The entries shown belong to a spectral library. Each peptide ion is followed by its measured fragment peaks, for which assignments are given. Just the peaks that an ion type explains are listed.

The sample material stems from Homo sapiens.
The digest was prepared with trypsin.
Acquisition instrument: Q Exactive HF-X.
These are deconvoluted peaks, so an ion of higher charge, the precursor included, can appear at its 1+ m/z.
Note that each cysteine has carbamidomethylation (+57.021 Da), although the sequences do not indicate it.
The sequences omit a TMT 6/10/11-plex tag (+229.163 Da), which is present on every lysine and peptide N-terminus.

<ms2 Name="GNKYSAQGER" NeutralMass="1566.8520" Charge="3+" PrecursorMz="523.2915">
<productMz>101.071 102.055 112.087 136.076 158.093 175.119 230.171 344.158 361.183 401.235 560.280 647.313 730.499 758.494 810.376 893.562 921.558 980.594 1008.590 1051.632 1079.627 1179.691 1207.687 1264.710 1567.862</productMz>
<RelativeIntensity>5 4 7 5 10 35 22 4 4 3 4 7 5 8 5 8 8 4 19 7 14 6 10 11 100</RelativeIntensity>
<assignment>"immonium Q" "immonium E" "immonium R-NH3" "immonium Y" "y1-NH3" "y1" "cleaved tag" "y3-NH3" "y3" "b2" "y5" "y6" "a3" "b3" "y7" "a4" "b4" "a5" "b5" "a6" "b6" "a7" "b7" "b8" "prec"</assignment>
</ms2>
How sure: 99%

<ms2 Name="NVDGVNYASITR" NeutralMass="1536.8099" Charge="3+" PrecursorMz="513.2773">
<productMz>136.076 158.093 175.119 230.171 259.141 276.167 344.214 415.288 476.284 547.321 558.309 615.331 686.405 714.401 824.428</productMz>
<RelativeIntensity>80 9 41 82 23 12 32 11 58 47 55 100 18 20 16</RelativeIntensity>
<assignment>"immonium Y" "y1-NH3" "y1" "cleaved tag" "y2-NH3" "y2" "b1" "a2" "y4" "y5" "b3" "b4" "a5" "b5" "y7"</assignment>
</ms2>
How sure: 99%